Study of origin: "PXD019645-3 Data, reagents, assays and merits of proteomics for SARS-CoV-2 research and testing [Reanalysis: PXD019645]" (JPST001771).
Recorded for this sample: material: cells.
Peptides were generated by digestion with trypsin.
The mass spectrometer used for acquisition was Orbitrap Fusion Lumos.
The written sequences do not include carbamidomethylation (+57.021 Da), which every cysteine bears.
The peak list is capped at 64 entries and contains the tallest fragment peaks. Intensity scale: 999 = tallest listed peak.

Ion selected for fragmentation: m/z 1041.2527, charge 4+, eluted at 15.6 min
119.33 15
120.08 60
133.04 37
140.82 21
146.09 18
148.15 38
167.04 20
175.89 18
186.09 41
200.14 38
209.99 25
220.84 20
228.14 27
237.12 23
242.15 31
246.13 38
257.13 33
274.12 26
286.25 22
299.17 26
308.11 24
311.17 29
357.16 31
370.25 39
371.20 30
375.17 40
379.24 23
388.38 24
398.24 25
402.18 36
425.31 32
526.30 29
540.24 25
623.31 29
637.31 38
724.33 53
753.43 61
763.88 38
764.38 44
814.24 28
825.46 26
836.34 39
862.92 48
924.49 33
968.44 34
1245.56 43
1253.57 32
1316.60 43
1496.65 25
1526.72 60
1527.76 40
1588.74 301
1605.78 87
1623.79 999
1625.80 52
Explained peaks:
y3: 371.20
y5: 637.31
y6: 724.33
y10: 1245.56
y11: 1316.60
y13: 1526.72
y13^2: 763.88
y14: 1623.79
y15^2: 862.92
b3: 228.14
b5: 398.24
b6: 526.30
b8: 753.43
b10: 924.49
b16: 1588.74
y14-H2O: 1605.78
b7-NH3: 623.31
a3: 200.14
a5: 370.25
internal AN: 186.09
internal LQ: 242.15
internal CL-CO: 246.13
internal ANA: 257.13
internal CL: 274.12
internal GLQ: 299.17
internal CLT-H2O: 357.16
internal CLT: 375.17
internal PPLA: 379.24
internal LQC: 402.18
imm(F): 120.08
imm(C(cam)): 133.04
y13^2 13C: 764.38
Leading candidate: VGAGLQNLGNTCFANAALQCLTYTPPLANYMLSHEHSK (90%)
Modifications: only the fixed ones | Intensity explained: 80% | Backbone bonds with an ion: 14 of 37 | Order not shown by the fragments: V1-A3, G4-L5, N7-L8, G9-N10, T11-A16, A17-Y23, P26-L27, N29-L32, H34-E35, H36-K38